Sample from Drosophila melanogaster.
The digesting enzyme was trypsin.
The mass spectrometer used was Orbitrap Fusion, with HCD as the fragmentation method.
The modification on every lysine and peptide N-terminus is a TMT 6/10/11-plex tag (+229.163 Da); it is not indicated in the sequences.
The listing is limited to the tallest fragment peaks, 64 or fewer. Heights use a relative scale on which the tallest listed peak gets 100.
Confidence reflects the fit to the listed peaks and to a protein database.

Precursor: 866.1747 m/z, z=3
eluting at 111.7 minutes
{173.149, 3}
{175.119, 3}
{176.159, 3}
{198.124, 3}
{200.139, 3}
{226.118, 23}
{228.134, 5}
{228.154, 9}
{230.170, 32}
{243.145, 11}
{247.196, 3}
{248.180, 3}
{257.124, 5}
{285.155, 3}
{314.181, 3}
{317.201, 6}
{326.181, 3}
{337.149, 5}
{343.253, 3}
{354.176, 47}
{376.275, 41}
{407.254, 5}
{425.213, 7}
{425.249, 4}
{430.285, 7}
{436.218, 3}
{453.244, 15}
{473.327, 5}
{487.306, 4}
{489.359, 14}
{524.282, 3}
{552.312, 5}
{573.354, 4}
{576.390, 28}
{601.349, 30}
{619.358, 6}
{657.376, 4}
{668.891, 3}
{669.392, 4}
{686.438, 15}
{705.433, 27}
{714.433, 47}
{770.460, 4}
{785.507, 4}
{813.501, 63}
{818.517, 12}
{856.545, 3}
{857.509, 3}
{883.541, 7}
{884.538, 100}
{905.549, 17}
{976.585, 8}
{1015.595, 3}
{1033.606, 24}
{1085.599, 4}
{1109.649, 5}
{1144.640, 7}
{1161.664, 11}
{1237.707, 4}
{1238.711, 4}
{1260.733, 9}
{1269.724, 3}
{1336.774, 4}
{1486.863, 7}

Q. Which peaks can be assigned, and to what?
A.
y1 +K: 376.275
y2 +L: 489.359
y3 +S: 576.390
y4 +E: 705.433
y5 +L: 818.517
y6 +S: 905.549
y7 +A: 976.585
y8 +G: 1033.606
y9 +Q: 1161.664
y10 +V: 1260.733
b1 +S: 317.201
b2 +I: 430.285
b3 +G: 487.306
b4 +N: 601.349
b5 +I: 714.433
b6 +V: 813.501
b7 +A: 884.538
b9 +PQ: 1109.649
b10 +Q: 1237.707
b11 +V: 1336.774
y8-H2O: 1015.595
y9-NH3: 1144.640
a4: 573.354
a5: 686.438
a6: 785.507
a7: 856.545
internal-PQ-CO: 198.124
internal-NI-CO: 200.139
internal-PQ: 226.118
internal-NI: 228.134
internal-QQ: 257.124
internal-IGN: 285.155
internal-PQQ: 354.176
internal-APQQ: 425.213
internal-PQQV: 453.244
internal-PQQVV: 552.312
intact tag: 230.170
b10 isotope: 1238.711

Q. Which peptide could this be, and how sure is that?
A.
#1 SIGNIVAPQQVVQGASLESLK: secure, 99%

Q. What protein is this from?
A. valine--tRNA ligase (ValRS-m, Q9VSR7), residues 599 to 619.

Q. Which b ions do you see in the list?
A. b1, b2, b3, b4, b5, b6, b7, b9, b10 and b11.